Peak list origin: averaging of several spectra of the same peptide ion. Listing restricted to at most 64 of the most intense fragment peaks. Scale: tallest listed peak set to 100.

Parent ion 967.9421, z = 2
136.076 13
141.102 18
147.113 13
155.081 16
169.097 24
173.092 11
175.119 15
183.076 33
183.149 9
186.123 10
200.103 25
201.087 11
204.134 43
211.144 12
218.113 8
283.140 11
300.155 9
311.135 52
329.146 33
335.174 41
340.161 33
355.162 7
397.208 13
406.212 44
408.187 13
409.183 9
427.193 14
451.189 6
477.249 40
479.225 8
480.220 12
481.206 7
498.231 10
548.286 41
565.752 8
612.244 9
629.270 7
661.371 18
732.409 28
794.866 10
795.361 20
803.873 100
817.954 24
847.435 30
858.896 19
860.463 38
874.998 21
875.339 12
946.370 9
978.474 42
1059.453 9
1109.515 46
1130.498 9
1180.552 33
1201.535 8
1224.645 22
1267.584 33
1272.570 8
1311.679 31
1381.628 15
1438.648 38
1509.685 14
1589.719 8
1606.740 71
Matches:
- EAQPAGNSAMMDALAAAMGK: very strong
Modifications: none
Intensity explained: 75%
Source protein: Protein YhgF (yhgF, P46837)
Position in protein: 752-771
Order not fixed by the main ion series: E1-A2
Ions assigned:
internal PA-CO: 141.102
y1: 147.113
internal PA: 169.097
a2: 173.092
b2-H2O: 183.076
y2-H2O: 186.123
internal AQ: 200.103
b2: 201.087
y2: 204.134
internal DAL: 300.155
b3-H2O: 311.135
b3: 329.146
y3: 335.174
internal PAGN: 340.161
y4: 406.212
b4-H2O: 408.187
internal PAGNS: 427.193
y5: 477.249
b5-H2O: 479.225
internal PAGNSA: 498.231
y6: 548.286
y7: 661.371
y8: 732.409
y17-H2O++: 794.866
y17-NH3++: 795.361
y17++: 803.873
y9: 847.435
y18-H2O++: 858.896
y10: 978.474
y11: 1109.515
y12: 1180.552
y13: 1267.584
y14: 1381.628
y15: 1438.648
y16: 1509.685
y17-NH3: 1589.719
y17: 1606.740

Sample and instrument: The sample was taken from Escherichia coli. Which fragmentation method? HCD.